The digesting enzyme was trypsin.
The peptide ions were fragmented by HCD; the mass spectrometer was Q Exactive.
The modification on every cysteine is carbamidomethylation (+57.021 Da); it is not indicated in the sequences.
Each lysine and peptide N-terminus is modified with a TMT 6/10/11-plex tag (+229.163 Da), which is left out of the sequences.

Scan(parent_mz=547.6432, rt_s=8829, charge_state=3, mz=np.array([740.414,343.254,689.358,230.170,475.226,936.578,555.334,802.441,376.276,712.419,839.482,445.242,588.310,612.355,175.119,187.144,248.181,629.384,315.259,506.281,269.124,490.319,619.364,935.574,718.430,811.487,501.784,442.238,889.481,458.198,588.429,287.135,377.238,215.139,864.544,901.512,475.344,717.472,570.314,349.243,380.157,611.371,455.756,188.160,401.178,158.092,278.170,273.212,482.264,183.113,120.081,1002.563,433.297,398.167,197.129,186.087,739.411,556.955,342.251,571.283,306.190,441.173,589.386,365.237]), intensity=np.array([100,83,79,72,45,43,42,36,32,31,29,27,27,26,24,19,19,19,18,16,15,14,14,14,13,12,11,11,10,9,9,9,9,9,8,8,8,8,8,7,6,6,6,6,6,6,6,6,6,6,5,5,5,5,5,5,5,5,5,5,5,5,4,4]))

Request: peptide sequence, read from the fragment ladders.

The 3+ precursor at m/z 547.6432 corresponds to a neutral mass of 1639.908 Da.

y series, read from the C-terminus, beginning at water plus a proton (19.018):
y1 175.119: +156.101 = R
y 475.226: +300.107 = a gap consistent with H + Y, or N + W
y 588.310: +113.084 = L/I
y 689.358: +101.048 = T
y 802.441: +113.083 = L/I
y 901.512: +99.071 = V
Beyond the last y ion, up to the whole peptide (MH+): 739.40 = unidentified residues

Start at 1.007 (a proton) and follow the b series from the N-terminus:
b1 343.254: +342.247 = L/I with the terminal +229.16
b3 555.334: +212.080 = a gap consistent with D + P
b4 612.355: +57.021 = G
b5 740.414: +128.059 = Q
b6 839.482: +99.068 = V

Putting the steps together: L{212.080}GQVLTL{300.107}R. This is not a full sequence. Mass does not tell L from I, so L stands for either.

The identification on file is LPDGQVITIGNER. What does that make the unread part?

Gap 212.080 -> PD (212.080)
Gap 300.107 -> GNE (300.107)
Peptide mass: 1639.910 Da (calculated).

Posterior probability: 99%
Ion assignments: b5+ at 740.414, b1+ at 343.254, y6+ at 689.358, intact tag at 230.170, y4+ at 475.226, b3+ at 555.334, y7+ at 802.441, a5+ at 712.419, b6+ at 839.482, y5+ at 588.310, b4+ at 612.355, y1+ at 175.119, internal-IT-CO at 187.144, a1+ at 315.259, y9-H2O++ at 506.281, a6+ at 811.487, y4-NH3+ at 458.198, y2-NH3+ at 287.135, internal-IT at 215.139, y8+ at 901.512, y3-NH3+ at 401.178, y1-NH3+ at 158.092, internal-PDGQ at 398.167, internal-IT-H2O at 197.129, internal-GQ at 186.087, y5-NH3+ at 571.283